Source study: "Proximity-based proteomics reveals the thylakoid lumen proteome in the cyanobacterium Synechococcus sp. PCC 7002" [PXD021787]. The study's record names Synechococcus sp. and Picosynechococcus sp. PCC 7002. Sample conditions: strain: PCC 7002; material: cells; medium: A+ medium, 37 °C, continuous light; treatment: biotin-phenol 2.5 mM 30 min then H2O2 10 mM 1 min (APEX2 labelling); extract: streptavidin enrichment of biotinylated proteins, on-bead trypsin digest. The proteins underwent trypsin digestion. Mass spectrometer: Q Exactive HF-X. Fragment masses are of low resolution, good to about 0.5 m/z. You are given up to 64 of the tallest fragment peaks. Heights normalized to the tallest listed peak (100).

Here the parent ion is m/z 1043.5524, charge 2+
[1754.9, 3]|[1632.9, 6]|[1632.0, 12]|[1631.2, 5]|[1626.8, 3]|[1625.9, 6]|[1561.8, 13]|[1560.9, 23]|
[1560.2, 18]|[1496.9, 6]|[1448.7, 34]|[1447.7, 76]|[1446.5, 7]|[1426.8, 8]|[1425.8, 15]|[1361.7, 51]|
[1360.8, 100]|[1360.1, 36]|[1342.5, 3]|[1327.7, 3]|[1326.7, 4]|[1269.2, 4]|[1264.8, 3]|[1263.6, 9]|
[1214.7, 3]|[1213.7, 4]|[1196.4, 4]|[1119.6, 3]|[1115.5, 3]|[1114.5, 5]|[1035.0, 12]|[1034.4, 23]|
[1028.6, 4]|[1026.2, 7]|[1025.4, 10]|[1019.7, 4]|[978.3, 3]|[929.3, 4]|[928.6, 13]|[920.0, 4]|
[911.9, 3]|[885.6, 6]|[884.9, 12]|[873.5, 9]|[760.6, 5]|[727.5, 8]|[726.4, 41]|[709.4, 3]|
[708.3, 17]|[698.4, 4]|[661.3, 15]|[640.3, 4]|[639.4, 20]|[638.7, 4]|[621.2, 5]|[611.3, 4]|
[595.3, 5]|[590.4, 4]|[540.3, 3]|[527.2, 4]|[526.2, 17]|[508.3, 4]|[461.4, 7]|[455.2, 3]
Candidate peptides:
1. MVSHALSPGSFVLVAEGASVK: 99%
PTMs: none; Chemical formula: C93H152N24O28S; Mass error: -1.3 ppm; Bond coverage: 15 of 20; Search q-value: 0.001; Source protein: DNA-directed RNA polymerase subunit beta' (rpoC2, B1XHW1); Location: 400-420; Measured neutral mass: 2085.090 Da
Assigned peaks: 1360.8 y14, 1447.7 y15, 1361.7 y14 M+1, 726.4 b7, 1448.7 y15 M+1, 1560.9 y16, 1034.4 parent-H2O++, 639.4 b6, 708.3 b7-H2O, 526.2 b5, 661.3 y7, 1425.8 b14, 1561.8 y16 M+1, 928.6 y19++, 884.9 y18++, 1632.0 y17, 1263.6 y13, 873.5 y9, 727.5 b7 M+1, 1426.8 b14 M+1, 461.4 y5, 1632.9 y17 M+1, 1625.9 b16, 1496.9 b15, 760.6 y8, 621.2 b6-H2O, 1114.5 b11, 1213.7 b12, 1326.7 b13, 640.3 b6 M+1, 698.4 a7, 611.3 a6, 508.3 b5-H2O, 590.4 y6, 527.2 b5 M+1, 709.4 b7-H2O M+1, 1119.6 y11, 1214.7 b12 M+1, 1264.8 y13 M+1, 1626.8 b16 M+1, 1327.7 b13 M+1, 455.2 b4, 1115.5 b11 M+1, 978.3 y20++